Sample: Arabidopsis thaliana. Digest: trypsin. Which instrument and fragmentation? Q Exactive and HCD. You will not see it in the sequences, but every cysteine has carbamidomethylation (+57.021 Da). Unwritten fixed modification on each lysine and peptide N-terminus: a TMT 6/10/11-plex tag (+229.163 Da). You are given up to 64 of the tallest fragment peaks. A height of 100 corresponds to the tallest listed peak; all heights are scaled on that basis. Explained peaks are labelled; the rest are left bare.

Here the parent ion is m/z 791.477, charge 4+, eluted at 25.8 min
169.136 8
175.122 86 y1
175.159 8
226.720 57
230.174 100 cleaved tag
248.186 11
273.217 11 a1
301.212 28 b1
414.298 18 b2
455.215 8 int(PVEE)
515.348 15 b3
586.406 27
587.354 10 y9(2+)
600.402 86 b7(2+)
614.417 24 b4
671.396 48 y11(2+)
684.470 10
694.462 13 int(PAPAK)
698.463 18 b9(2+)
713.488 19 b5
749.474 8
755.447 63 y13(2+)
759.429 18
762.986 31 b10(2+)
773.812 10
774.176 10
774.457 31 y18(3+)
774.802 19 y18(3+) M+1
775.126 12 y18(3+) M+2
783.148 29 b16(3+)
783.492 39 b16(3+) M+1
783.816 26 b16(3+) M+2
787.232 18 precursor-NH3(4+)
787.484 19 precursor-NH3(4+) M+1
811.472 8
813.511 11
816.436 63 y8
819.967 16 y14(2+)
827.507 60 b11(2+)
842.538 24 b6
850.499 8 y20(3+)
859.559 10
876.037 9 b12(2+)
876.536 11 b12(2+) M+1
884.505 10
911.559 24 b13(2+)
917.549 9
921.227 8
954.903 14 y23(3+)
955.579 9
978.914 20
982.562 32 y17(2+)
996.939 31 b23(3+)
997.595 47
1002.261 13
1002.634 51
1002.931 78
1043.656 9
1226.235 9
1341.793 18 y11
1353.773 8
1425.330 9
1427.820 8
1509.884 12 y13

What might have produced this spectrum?
ALTVVEKPVEEPAPAKPASASLDR - 99%

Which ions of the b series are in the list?
b1, b2, b3, b4, b5, b6, b7, b9, b10, b11, b12, b13, b16 and b23.

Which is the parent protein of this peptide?
Uncharacterized protein At3g61260 (At3g61260, Q9M2D8), residues 68 to 91 (not unique: other genes encoding it, 3).